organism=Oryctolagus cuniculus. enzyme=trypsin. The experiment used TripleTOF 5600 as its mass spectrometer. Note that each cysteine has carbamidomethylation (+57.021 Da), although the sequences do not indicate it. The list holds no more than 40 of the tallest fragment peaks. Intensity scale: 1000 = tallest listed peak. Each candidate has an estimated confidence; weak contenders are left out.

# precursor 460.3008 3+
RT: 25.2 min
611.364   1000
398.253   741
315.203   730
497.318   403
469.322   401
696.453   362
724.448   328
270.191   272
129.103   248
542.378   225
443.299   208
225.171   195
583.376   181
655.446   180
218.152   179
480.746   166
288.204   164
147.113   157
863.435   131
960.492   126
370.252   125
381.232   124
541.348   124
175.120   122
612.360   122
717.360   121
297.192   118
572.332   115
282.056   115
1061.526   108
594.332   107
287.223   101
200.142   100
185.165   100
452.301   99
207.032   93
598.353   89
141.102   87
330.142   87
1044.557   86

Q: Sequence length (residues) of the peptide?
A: 12 amino acid residues.

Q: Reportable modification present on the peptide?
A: No modifications to list.

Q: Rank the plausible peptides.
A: RLQVNILVKPAK
ID confidence: near certain

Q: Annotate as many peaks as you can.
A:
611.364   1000 [b5]
398.253   741 [b3]
315.203   730 [y3]
497.318   403 [b4]
469.322   401 [none]
696.453   362 [a6]
724.448   328 [b6]
270.191   272 [b2]
129.103   248 [y1-H2O]
542.378   225 [none]
443.299   208 [y4]
225.171   195 [none]
583.376   181 [none]
655.446   180 [y6]
218.152   179 [y2]
480.746   166 [none]
288.204   164 [none]
147.113   157 [y1]
863.435   131 [none]
960.492   126 [none]
370.252   125 [a3]
381.232   124 [none]
541.348   124 [none]
175.120   122 [none]
612.360   122 [none]
717.360   121 [none]
297.192   118 [y3-H2O]
572.332   115 [none]
282.056   115 [none]
1061.526   108 [none]
594.332   107 [b5-NH3]
287.223   101 [none]
200.142   100 [y2-H2O]
185.165   100 [none]
452.301   99 [none]
207.032   93 [none]
598.353   89 [none]
141.102   87 [none]
330.142   87 [none]
1044.557   86 [none]